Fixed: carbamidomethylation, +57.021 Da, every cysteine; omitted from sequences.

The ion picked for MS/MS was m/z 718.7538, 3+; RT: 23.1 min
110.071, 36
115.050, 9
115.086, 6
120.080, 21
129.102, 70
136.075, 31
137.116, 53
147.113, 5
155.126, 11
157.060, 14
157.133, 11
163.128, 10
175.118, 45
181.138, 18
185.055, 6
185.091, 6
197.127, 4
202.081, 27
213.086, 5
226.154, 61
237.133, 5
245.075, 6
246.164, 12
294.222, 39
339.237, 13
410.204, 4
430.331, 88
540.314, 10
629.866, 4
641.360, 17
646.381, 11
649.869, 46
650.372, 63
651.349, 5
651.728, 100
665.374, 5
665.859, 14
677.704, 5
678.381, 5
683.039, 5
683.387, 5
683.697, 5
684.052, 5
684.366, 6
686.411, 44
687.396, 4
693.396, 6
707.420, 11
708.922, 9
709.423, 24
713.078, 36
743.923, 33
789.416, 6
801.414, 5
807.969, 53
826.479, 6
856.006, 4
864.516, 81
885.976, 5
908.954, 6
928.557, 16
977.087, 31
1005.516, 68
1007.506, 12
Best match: SNPKLKDLYIRPNIAQKR
Conf.: very strong, 99%
Elemental formula: C96H164N30O26
Theoretical neutral mass: 2153.2433 Da
Error: -1.7 ppm
Backbone bonds with an ion: 9 of 17
Measured neutral mass: 2153.240 Da
Assigned peaks: 175.118: y(1) | 826.479: y(7) | 629.866: y(10)²⁺ | 686.411: y(11)²⁺ | 743.923: y(12)²⁺ | 807.969: y(13)²⁺ | 864.516: y(14)²⁺ | 928.557: y(15)²⁺ | 977.087: y(16)²⁺ | 651.728: y(16)³⁺ | 202.081: b(2) | 540.314: b(5) | 856.006: y(14)-NH3²⁺ | 185.055: b(2)-NH3 | 410.204: b(4)-NH3 | 713.078: parent-NH3³⁺ | 339.237: internal-PKL | 136.075: Y immonium

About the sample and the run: The sample is from Homo sapiens. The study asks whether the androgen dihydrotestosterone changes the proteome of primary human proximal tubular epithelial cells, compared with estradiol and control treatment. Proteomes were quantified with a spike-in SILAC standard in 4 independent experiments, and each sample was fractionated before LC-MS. The sample: material: primary proximal tubular epithelial cells; method: SILAC spike-in (heavy reference), Q Exactive. The method of fragmentation was HCD.